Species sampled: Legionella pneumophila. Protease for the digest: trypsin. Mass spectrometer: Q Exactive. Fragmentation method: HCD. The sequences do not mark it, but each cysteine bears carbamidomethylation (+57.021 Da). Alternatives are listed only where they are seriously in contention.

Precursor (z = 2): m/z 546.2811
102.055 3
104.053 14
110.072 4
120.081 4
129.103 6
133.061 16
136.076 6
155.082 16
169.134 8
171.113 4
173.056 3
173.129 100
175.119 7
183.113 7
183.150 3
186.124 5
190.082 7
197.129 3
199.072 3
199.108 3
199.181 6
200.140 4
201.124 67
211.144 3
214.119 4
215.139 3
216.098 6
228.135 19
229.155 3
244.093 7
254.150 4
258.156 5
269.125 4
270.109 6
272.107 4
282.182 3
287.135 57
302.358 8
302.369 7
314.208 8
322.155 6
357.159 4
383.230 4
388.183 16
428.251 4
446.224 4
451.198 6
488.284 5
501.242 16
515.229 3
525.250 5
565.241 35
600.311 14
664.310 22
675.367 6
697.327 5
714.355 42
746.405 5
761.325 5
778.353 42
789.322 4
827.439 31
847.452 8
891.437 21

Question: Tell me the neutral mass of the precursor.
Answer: 1090.548 Da [(m/z − 1.00728) × 2].

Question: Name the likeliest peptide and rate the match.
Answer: SLLNVNEM[Oxidation]R
Reliability: very high, 99%

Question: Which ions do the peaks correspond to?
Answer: a2 (173.129), b2 (201.124), y6 (778.353), y6-CH4SO (714.355), y4 (565.241), y7-CH4SO (827.439), y5 (664.310), y7 (891.437), LN internal (228.135), y4-CH4SO (501.242), y5-CH4SO (600.311), imm M (104.053), b3 (314.208), y1 (175.119), NE internal (244.093), b2-H2O (183.113), y2 (322.155), NE-CO internal (216.098), y3 (451.198), NV-CO internal (186.124), y2-CH4SO (258.156), y6-NH3 (761.325), LN-CO internal (200.140), NV internal (214.119), y7++ (446.224), b4 (428.251), imm E (102.055)

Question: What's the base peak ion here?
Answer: The peak at m/z 173.129 comes from a2, that is, the first 2 residues (SL), charge 1+, minus CO.

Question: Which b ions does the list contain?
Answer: b2, b3 and b4.